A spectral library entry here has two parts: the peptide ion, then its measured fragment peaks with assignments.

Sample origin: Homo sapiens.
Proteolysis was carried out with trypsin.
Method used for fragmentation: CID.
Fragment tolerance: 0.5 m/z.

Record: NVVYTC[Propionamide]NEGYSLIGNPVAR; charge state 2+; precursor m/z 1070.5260
442.4  23% y4
556.4  10% y5
613.4  100% y6
614.5  14% y6 isotope
615.3  12%
726.5  52% y7
727.5  12% y7 isotope
728.5  8%
839.7  32% y8
903.6  8%
905.8  12%
914.5  15% y16 2+
926.6  57% y9
927.7  12% y9 isotope
947.3  8%
954.8  31%
955.8  28%
964.2  17% y17 2+
977.6  9% b8-NH3
994.5  16% b8
997.8  7%
1009.7  12%
1016.1  11%
1017.1  12%
1026.3  12%
1034.5  10% b9-NH3
1035.3  10%
1038.7  12%
1048.6  8%
1051.8  15% b9
1052.7  52%
1053.6  25%
1055.4  14%
1056.3  17%
1089.7  16% y10
1146.8  40% y11
1147.8  12% y11 isotope
1169.7  9%
1179.3  10%
1197.7  13% b10-NH3
1214.8  13% b10
1215.8  14%
1275.8  14% y12
1305.2  14%
1314.8  8%
1330.8  9%
1380.8  8%
1390.0  26% y13
1390.9  8% y13 isotope
1396.9  16% b12-H2O
1414.9  22% b12
1493.9  10%
1510.0  11% b13-H2O
1510.9  23% b13-NH3
1527.9  33% b13
1528.9  18% b13 isotope
1564.0  11% y14
1665.1  18% y15
1666.2  10% y15 isotope
1699.0  26% b15
1700.0  11% b15 isotope
1828.1  17% y16
1829.1  16% y16 isotope
1967.1  7%
Certainty: fairly high, 90%